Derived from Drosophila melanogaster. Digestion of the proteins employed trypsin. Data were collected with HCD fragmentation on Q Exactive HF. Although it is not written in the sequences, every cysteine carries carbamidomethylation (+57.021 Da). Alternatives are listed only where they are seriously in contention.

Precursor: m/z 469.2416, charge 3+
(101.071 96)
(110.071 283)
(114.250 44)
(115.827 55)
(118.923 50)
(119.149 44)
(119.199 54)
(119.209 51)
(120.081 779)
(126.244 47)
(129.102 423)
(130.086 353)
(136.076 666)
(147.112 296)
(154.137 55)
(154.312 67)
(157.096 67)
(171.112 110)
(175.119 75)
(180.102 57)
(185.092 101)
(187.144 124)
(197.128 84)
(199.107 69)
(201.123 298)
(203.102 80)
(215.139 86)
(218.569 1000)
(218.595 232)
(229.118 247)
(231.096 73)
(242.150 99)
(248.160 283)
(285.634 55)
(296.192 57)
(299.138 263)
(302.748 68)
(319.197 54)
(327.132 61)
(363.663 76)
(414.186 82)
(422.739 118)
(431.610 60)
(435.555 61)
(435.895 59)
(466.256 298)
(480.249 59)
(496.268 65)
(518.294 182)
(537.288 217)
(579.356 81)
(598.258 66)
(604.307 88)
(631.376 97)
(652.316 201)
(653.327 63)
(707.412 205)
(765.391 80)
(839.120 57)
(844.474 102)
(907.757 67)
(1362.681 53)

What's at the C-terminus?
The residue is lysine (K).

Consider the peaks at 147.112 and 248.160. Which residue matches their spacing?
They sit 101.048 apart, and that matches threonine (T) (residue mass 101.048).

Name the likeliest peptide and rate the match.
TPSEFHQLFATK, confident, 99%

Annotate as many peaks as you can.
101.071: Q immonium, 110.071: H immonium, 120.081: F immonium, 129.102: y1-H2O, 130.086: y1-NH3, 147.112: y1, 171.112: a2, 199.107: b2, 248.160: y2, 319.197: y3, 414.186: b7^2, 422.739: y7^2, 496.268: y8^2, 579.356: y5, 598.258: internal PSEFH, 604.307: y10^2, 707.412: y6, 844.474: y7

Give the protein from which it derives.
IP20606p (CG33228-RA, B3DNG1), residues 204 to 215 (shared; other genes: 1).

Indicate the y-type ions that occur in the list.
y1, y2, y3, y5, y6, y7, y8 and y10.